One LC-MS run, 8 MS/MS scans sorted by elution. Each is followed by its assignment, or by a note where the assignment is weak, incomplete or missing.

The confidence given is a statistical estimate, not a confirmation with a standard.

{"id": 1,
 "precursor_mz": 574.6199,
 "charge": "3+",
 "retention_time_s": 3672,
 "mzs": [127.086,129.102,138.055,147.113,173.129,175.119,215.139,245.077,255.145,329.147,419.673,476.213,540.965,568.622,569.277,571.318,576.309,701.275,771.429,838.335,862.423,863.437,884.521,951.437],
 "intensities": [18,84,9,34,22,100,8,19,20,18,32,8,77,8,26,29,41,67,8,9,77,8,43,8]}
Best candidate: RDSVIISLHC[Carbamidomethyl]HNDR 45%; alternatively RDSVLISLHC[Carbamidomethyl]HNDR 45%
Neutral mass: 1720.838 Da
Assigned peaks for the leading candidate:
175.12,y1
419.67,y6++
476.21,y7++
568.62,precursor-H2O+++
571.32,b5
701.28,y5
771.43,b7
838.34,y6
884.52,b8

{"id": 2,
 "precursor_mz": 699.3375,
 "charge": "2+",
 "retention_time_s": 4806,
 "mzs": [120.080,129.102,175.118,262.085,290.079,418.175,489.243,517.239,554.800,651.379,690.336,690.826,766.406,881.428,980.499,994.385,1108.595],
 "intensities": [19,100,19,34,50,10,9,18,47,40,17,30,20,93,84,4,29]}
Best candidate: C[Carbamidomethyl]EKVDDTYVLR 99%
Modifications: carbamidomethylation on C1; Error: -3.7 ppm; Neutral mass: 1396.660 Da
Assigned peaks:
175.12,y1
262.09,a2
290.08,b2
418.18,b3
489.24,a4
517.24,b4
554.80,y9++
651.38,y5
690.34,precursor-H2O++
690.83,precursor-NH3++
766.41,y6
881.43,y7
980.50,y8
994.39,b8-NH3
1108.60,y9

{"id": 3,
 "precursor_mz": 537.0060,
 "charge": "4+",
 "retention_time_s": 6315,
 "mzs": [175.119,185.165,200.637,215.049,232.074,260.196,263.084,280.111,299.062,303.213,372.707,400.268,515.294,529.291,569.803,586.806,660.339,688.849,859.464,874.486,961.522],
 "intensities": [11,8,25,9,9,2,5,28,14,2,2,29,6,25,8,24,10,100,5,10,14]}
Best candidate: C[Carbamidomethyl]FEDENVIHVSNSVDPKR 90%
Modifications: carbamidomethylation on C1; Error: -0.4 ppm; Neutral mass: 2143.995 Da
Assigned peaks:
175.12,y1
200.64,y3++
280.11,a2
303.21,y2
400.27,y3
515.29,y4
569.80,y10++

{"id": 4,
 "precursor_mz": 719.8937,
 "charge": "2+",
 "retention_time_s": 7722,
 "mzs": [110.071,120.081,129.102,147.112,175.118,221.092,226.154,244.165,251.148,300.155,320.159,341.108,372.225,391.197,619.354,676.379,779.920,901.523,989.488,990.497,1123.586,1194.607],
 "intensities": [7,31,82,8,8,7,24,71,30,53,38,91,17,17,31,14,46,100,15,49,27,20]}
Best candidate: GYVAFPKPLYQR 99%
Modifications: none; Error: -2.8 ppm; Neutral mass: 1437.773 Da
Assigned peaks:
120.08,immonium F
175.12,y1
221.09,b2
320.16,b3
391.20,b4
676.38,y5
901.52,y7

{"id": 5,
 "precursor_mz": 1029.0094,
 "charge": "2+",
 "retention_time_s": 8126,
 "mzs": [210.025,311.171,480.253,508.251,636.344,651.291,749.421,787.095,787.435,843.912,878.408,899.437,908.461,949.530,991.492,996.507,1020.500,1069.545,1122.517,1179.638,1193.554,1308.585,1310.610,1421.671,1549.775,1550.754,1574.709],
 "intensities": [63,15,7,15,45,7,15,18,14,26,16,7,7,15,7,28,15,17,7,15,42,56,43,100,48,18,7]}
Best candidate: IEQHKLDAMLALC[Carbamidomethyl]EETR 99%
Modifications: carbamidomethylation on C13; Error: -1.9 ppm; Neutral mass: 2056.004 Da
Assigned peaks:
480.25,a4
508.25,b4
636.34,b5
749.42,b6
843.91,y14++
878.41,y7
899.44,y15-NH3++
991.49,y8
1020.50,precursor-NH3++
1122.52,y9
1179.64,b10
1193.55,y10
1308.59,y11
1421.67,y12
1549.78,y13

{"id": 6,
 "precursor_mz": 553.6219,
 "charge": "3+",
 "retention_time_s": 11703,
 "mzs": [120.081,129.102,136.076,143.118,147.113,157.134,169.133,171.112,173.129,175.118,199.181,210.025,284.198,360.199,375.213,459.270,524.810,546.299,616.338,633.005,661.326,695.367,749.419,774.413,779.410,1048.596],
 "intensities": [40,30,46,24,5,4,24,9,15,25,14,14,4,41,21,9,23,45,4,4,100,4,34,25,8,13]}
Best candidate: GLINDMQLIDSVGQR 99%
Modifications: none; Error: -1.1 ppm; Neutral mass: 1657.844 Da
Assigned peaks:
143.12,a2
171.11,b2
175.12,y1
284.20,b3
360.20,y3
459.27,y4
546.30,y5
661.33,y6
774.41,y7

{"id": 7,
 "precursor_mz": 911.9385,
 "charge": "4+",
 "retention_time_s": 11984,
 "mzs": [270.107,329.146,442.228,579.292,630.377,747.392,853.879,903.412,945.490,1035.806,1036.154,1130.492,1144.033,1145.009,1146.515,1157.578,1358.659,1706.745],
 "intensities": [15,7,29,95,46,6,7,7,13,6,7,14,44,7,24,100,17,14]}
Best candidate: VINDVSEMDKVQPGDVLVSDMTDPDWEPVMKR 60%
Neutral mass: 3643.725 Da
Assigned peaks:
270.11,int PGD
329.15,int NDV
442.23,b4
579.29,y9++
630.38,y5
853.88,y14++
903.41,y15++
945.49,y7
1144.03,y20++
1157.58,y9
1358.66,b12
1706.75,y14

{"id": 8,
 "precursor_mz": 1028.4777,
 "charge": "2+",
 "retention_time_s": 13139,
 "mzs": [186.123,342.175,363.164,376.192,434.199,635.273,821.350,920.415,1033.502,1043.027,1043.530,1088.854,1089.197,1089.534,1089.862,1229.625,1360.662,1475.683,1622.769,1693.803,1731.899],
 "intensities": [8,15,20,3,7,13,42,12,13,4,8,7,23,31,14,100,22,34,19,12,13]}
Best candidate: YAQAFDMPVLVWGSDNSR 99%
Modifications: none; Error: -5.4 ppm; Neutral mass: 2054.941 Da
Assigned peaks:
363.16,b3
376.19,y3
434.20,b4
635.27,y6
821.35,y7
920.42,y8
1033.50,y9
1229.63,y11
1360.66,y12
1475.68,y13
1622.77,y14
1693.80,y15

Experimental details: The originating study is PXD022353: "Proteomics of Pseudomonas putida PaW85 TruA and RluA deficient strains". Organism: Pseudomonas putida KT2440. The study asks how loss of the tRNA pseudouridine synthases TruA or RluA changes the proteome of Pseudomonas putida, in relation to an elevated mutation frequency. Wild-type, truA deletion and rluA deletion strains were grown in three independent cultures each to mid-log phase and compared by label-free whole-cell proteomics. Sample conditions: strain: PaW85 (KT2440 isogenic); material: whole cells; genotype: wild type; medium: M9 glucose + casamino acids; time: mid-log phase. Proteolysis: trypsin. The instrument was LTQ Orbitrap XL.